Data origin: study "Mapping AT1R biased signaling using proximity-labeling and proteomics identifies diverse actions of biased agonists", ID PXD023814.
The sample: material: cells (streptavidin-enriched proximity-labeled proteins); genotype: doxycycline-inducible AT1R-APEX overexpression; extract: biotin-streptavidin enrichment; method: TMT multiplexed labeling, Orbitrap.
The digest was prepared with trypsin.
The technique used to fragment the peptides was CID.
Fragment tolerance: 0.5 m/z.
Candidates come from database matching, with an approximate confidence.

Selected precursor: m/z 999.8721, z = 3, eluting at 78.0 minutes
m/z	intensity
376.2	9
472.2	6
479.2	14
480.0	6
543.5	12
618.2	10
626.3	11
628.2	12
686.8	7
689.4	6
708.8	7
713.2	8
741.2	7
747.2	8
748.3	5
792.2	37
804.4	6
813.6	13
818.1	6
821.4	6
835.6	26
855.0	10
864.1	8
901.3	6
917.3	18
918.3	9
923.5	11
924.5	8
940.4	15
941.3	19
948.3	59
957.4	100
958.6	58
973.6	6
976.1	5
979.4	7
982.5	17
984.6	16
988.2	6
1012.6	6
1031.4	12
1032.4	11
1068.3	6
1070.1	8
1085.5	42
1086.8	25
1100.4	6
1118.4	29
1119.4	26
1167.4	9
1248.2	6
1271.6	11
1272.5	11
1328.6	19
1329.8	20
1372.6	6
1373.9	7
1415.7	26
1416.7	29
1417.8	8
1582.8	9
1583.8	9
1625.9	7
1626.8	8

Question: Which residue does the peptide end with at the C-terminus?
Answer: Lysine, symbol K.

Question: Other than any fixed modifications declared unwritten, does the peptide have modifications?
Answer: Reportable modification: yes; a TMT 6/10/11-plex tag on the N-terminus and a TMT 6/10/11-plex tag on K23.

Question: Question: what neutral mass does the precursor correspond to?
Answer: Computed: 2996.594 Da. Method: (m/z − 1.00728) × 3.

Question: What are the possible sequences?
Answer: [TMT6plex]-SVSADEVNSPLSPLTWQPLENQK[TMT6plex]
How sure: 0.99

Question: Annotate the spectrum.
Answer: {"376.2": "y1", "618.2": "y3", "957.4": "y6", "479.2": "y6(2+)", "1085.5": "y7", "1271.6": "y8", "1372.6": "y9", "686.8": "y9(2+)", "1582.8": "y11", "792.2": "y11(2+)", "835.6": "y12(2+)", "1248.2": "y20(2+)", "689.4": "b5", "917.3": "b7", "1031.4": "b8", "1118.4": "b9", "1328.6": "b11", "1415.7": "b12", "1625.9": "b14", "813.6": "b14(2+)", "864.1": "b15(2+)", "1100.4": "b9-H2O", "804.4": "b14-H2O(2+)", "855.0": "b15-H2O(2+)", "948.3": "b16-H2O(2+)", "940.4": "y14(2+) or y6-NH3", "918.3": "b7 M+1", "1272.5": "y8 M+1", "1583.8": "y11 M+1", "1626.8": "b14 M+1"}